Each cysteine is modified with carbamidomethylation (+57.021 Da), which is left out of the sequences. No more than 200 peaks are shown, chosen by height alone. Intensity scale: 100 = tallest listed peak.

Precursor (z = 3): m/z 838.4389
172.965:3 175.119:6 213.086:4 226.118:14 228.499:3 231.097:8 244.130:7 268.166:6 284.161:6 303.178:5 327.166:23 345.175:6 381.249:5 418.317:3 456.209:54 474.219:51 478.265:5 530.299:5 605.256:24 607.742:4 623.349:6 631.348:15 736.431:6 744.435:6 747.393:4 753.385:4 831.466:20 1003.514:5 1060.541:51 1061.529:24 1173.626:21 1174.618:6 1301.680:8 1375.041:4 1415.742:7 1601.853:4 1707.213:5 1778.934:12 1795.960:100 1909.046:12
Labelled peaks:
175.119  y1 +R
303.178  y2 +Q
530.299  y4 +NL
631.348  y5 +T
744.435  y6 +L
831.466  y7 +S
1003.514  y9 +GD
1060.541  y10 +G
1173.626  y11 +L
1301.680  y12 +Q
1415.742  y13 +N
1795.960  y17
1909.046  y18 +L
244.130  b2 +[Carbamyl]-SI
345.175  b3 +T
474.219  b4 +E
605.256  b5 +M
1778.934  y17-NH3
226.118  b2-H2O
327.166  b3-H2O
456.209  b4-H2O
213.086  int. TE-H2O
231.097  int. TE
268.166  int. LPG
381.249  int. LPGI
623.349  int. PGILNQ
Sequences that fit: {"[Carbamyl]-SITEMLPGILNQLGGDSLTNLQR": 0.90}
Elemental formula: C106H181N31O37S | Calculated mass: 2512.2955 Da | Share of listed intensity explained: 85% | Bonds covered: 16 of 22 | Protein: Transcription factor BTF3 (NEMVEDRAFT_v1g202084, A7RTW0) | Neutral mass: 2512.295 Da | Order not shown by the fragments: S1-I2, P7-L10, G15-D16, N20-L21

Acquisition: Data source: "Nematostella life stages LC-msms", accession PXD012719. Sample: Nematostella vectensis. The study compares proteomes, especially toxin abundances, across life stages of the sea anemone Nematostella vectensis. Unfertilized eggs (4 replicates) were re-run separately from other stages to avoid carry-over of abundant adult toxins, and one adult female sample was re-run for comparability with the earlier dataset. Protease used: trypsin. Spectra were acquired on Q Exactive. Peaks come from MaxQuant's processed lists, in which most multiply charged fragments are given as 1+.